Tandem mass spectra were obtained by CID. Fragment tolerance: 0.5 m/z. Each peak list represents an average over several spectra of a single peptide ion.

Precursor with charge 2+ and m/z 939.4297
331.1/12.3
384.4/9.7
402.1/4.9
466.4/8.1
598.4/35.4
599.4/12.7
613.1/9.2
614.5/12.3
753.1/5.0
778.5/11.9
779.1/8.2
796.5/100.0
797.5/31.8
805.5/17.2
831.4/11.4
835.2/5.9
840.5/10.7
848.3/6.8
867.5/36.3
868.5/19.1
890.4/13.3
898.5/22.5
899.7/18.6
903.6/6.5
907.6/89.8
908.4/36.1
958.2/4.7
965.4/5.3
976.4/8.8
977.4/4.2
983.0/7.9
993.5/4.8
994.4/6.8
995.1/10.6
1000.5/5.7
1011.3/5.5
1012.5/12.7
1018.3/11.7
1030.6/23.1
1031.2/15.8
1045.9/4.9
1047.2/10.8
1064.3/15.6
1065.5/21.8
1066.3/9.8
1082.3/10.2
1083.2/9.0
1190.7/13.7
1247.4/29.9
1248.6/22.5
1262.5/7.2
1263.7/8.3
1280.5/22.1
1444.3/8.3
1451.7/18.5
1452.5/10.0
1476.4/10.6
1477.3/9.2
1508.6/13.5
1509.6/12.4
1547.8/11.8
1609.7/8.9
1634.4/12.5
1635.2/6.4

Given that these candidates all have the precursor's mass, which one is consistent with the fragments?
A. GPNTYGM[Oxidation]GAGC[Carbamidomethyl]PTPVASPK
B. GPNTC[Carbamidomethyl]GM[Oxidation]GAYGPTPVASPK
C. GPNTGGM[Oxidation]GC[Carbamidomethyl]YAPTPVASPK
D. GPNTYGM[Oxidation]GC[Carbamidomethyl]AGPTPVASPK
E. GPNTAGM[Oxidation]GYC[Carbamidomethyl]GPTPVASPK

GPNTGGM[Oxidation]GC[Carbamidomethyl]YAPTPVASPK, choice C. Count the b and y ions that match: 12 for A, 12 for B, 19 for C, 12 for D and 12 for E.

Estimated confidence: 0.99
Matched peaks: 331.1 [y3+] | 402.1 [y4+] | 598.4 [y6+] | 599.4 [y6+ isotope] | 778.5 [y8-H2O+] | 796.5 [y8+] | 797.5 [y8+ isotope] | 805.5 [y16++] | 848.3 [b9+] | 867.5 [y9+] | 868.5 [y9+ isotope] | 993.5 [b10-H2O+] | 994.4 [b10-NH3+] | 1011.3 [b10+] | 1012.5 [y10-H2O+] | 1030.6 [y10+] | 1082.3 [b11+] | 1190.7 [y11+] | 1262.5 [b13-H2O+] | 1280.5 [b13+] | 1451.7 [y14+] | 1452.5 [y14+ isotope] | 1508.6 [y15+] | 1509.6 [y15+ isotope] | 1547.8 [b16+] | 1609.7 [y16+]